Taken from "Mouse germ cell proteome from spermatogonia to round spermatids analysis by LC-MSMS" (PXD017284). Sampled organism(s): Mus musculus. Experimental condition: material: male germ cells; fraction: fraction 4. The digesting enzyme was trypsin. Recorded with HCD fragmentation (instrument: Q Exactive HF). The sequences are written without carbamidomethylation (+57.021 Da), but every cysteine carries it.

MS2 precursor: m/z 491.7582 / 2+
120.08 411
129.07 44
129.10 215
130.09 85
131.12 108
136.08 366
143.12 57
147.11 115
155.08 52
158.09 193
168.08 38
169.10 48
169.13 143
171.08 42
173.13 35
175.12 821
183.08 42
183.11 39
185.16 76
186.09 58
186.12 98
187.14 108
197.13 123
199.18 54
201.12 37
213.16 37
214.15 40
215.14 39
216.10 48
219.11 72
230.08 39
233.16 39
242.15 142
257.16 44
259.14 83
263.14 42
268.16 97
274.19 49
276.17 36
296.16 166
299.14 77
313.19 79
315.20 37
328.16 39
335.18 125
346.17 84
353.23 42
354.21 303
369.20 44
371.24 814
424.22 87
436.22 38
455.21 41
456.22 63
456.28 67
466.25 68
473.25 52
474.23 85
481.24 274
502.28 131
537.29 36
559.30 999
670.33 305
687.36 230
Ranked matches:
#1 (pyro)-QALQGMPVR [0.99]
Calculated mass: 981.5066 Da
Explained intensity: 62%
Cleavages seen: 7 of 8
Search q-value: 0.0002
Organism: Mus musculus
Observed mass: 981.502 Da
Order not shown by the fragments: Q1-A2
What each peak is:
- y1 +R, 175.12
- y2 +V, 274.19
- y3 +P, 371.24
- y4 +M, 502.28
- y5 +G, 559.30
- y6 +Q, 687.36
- b2 +(pyro)-QA, 183.08
- b3 +L, 296.16
- b4 +Q, 424.22
- b5 +G, 481.24
- y1-NH3, 158.09
- y2-NH3, 257.16
- y3-H2O, 353.23
- y3-NH3, 354.21
- y6-NH3, 670.33
- a2, 155.08
- a3, 268.16
- internal PV-CO, 169.13
- internal QG, 186.09
- internal PV, 197.13
- internal LQ-CO, 214.15
- internal LQ, 242.15
- internal ALQ, 313.19